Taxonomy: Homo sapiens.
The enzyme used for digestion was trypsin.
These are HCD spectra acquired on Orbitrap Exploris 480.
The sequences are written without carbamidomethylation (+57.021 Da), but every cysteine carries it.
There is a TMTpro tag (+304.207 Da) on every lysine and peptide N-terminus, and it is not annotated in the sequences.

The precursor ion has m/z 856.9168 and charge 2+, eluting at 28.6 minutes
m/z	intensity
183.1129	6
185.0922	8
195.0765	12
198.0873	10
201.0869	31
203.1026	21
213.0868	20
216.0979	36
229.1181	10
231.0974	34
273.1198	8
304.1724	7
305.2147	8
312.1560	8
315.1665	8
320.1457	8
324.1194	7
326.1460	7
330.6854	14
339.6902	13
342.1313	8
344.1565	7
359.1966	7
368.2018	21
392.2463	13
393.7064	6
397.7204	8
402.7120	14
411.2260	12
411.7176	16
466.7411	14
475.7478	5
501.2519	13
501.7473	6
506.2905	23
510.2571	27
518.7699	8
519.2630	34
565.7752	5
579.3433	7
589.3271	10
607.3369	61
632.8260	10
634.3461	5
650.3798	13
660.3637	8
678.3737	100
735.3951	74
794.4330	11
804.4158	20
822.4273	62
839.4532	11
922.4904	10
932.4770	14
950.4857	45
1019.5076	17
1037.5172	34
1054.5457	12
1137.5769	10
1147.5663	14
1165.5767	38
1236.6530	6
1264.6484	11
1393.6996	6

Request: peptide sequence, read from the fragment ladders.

The precursor ion (m/z 856.9168, charge 2+) has a neutral mass of 1711.819 Da.

Here is the b series, read from the N-terminus and starting from a proton (1.007):
b1 392.2463: +391.2390 = S with the terminal +304.21
b2 506.2905: +114.0442 = N
b3 607.3369: +101.0464 = T
b4 678.3737: +71.0368 = A
b5 735.3951: +57.0214 = G
b6 822.4273: +87.0322 = S
b7 950.4857: +128.0584 = Q
b8 1037.5172: +87.0315 = S
b9 1165.5767: +128.0595 = Q
b10 1264.6484: +99.0717 = V
b11 1393.6996: +129.0512 = E
How far from the last b ion to MH+ minus water? 301.12 = a gap that could be D + W

These steps get as far as SNTAGSQSQVE[301.12 Da], leaving the gaps open.

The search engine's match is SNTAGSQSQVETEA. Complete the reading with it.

301.12: TEA, 301.127 by calculation
The peptide's calculated mass is 1711.819 Da.

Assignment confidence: 0.99
Peak annotations:
m/z 320.1457: y3
m/z 392.2463: b1
m/z 506.2905: b2
m/z 607.3369: b3
m/z 678.3737: b4
m/z 735.3951: b5
m/z 822.4273: b6
m/z 950.4857: b7
m/z 1037.5172: b8
m/z 1165.5767: b9
m/z 1264.6484: b10
m/z 1393.6996: b11
m/z 201.0869: y2-H2O
m/z 589.3271: b3-H2O
m/z 660.3637: b4-H2O
m/z 804.4158: b6-H2O
m/z 932.4770: b7-H2O
m/z 1019.5076: b8-H2O
m/z 1147.5663: b9-H2O
m/z 579.3433: a3
m/z 650.3798: a4
m/z 794.4330: a6
m/z 922.4904: a7
m/z 1137.5769: a9
m/z 1236.6530: a10
m/z 198.0873: internal NT-H2O
m/z 203.1026: internal ET-CO
m/z 213.0868: internal ET-H2O
m/z 216.0979: internal NT
m/z 229.1181: internal VE
m/z 231.0974: internal ET
m/z 273.1198: internal GSQ
m/z 315.1665: internal SQV
m/z 326.1460: internal QSQ-H2O
m/z 344.1565: internal QSQ
m/z 305.2147: whole tag